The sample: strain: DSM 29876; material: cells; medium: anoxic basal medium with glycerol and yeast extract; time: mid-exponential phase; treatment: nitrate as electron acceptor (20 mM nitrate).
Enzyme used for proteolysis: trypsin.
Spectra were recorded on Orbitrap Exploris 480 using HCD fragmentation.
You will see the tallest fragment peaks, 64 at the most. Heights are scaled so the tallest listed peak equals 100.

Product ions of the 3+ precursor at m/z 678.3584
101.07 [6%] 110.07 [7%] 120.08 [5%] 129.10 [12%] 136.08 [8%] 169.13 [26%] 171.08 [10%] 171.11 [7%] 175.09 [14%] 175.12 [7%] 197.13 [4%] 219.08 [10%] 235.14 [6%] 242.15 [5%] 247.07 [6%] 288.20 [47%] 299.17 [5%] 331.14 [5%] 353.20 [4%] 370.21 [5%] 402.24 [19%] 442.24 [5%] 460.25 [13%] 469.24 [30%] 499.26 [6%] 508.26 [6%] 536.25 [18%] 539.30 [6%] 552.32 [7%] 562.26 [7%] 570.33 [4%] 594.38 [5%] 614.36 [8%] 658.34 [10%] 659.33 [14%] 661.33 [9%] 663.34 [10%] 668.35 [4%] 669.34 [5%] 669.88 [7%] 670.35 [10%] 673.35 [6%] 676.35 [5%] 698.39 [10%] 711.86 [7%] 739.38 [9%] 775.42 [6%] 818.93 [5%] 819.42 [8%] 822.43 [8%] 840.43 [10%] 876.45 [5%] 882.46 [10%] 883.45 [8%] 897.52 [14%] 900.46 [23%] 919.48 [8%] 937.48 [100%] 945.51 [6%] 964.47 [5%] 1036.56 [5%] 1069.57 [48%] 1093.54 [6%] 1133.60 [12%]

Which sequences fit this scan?
LGTQGLQW[+15.9949]PVPTAEHPGTK
Match confidence: 0.90

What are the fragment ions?
| m/z | ion |
|---|---|
| 402.24 | y4 |
| 539.30 | y5 |
| 739.38 | y7 |
| 840.43 | y8 |
| 937.48 | y9 |
| 469.24 | y9^2+ |
| 1133.60 | y11 |
| 171.11 | b2 |
| 570.33 | b6 |
| 698.39 | b7 |
| 900.46 | b8 |
| 129.10 | y1-H2O |
| 919.48 | y9-H2O |
| 659.33 | y12-H2O^2+ |
| 552.32 | b6-H2O |
| 882.46 | b8-H2O |
| 299.17 | internal-QGL |
| 536.25 | internal-PTAEH |
| 101.07 | imm Q |
| 110.07 | imm H |

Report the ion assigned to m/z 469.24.
Identity of m/z 469.24: y9^2+ - the last 9 residues (PTAEHPGTK), charge 2+.